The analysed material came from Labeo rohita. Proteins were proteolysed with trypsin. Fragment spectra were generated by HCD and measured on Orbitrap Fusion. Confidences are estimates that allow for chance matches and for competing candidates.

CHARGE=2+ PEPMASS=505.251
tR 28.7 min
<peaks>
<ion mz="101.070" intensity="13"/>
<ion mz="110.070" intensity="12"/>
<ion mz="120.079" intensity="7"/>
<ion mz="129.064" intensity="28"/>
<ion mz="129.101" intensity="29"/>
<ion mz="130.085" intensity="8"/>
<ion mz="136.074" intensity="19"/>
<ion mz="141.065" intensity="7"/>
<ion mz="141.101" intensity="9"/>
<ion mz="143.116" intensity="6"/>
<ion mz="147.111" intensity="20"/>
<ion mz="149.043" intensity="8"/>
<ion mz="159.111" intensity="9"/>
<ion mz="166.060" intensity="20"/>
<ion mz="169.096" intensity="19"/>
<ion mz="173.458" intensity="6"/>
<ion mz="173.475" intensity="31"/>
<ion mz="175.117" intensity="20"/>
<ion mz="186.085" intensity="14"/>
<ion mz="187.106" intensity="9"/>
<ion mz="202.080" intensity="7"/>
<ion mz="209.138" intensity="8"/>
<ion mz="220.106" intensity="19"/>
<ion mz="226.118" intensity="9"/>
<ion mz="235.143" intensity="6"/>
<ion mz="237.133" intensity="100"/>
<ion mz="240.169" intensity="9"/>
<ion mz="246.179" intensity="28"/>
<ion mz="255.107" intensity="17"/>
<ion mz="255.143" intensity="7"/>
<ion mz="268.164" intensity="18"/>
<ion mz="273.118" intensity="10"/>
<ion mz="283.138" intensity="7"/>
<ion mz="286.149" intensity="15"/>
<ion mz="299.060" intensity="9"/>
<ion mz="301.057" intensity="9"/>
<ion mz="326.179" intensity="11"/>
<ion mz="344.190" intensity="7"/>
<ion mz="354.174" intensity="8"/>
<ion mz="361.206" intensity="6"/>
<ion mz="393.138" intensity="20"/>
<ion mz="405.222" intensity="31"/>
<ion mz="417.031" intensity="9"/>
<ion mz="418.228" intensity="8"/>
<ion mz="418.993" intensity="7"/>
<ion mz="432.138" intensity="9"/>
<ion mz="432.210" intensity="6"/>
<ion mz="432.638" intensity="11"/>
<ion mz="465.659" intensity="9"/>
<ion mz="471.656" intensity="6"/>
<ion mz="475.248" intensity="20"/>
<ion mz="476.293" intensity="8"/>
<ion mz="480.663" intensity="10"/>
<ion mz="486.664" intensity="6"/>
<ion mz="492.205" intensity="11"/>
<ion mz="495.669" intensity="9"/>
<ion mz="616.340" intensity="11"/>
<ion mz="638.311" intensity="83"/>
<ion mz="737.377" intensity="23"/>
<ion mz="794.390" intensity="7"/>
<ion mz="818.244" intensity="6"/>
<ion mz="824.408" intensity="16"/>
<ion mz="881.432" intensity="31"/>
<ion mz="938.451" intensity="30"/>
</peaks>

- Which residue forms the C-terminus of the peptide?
  That is lysine (K).

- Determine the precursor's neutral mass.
  1008.487 Da, which is the difference m/z − 1.00728 multiplied by 2.

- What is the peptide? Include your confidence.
  QSGQEYAVK
Certainty: almost certain, 99%

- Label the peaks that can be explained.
  881.43  y8
129.10  y1-H2O
246.18  y2
737.38  y6
147.11  y1
136.07  imm(Y)
255.11  b3-H2O
101.07  a1
273.12  b3
130.09  y1-NH3
794.39  y7
432.21  y8-H2O++

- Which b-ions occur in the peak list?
  b3.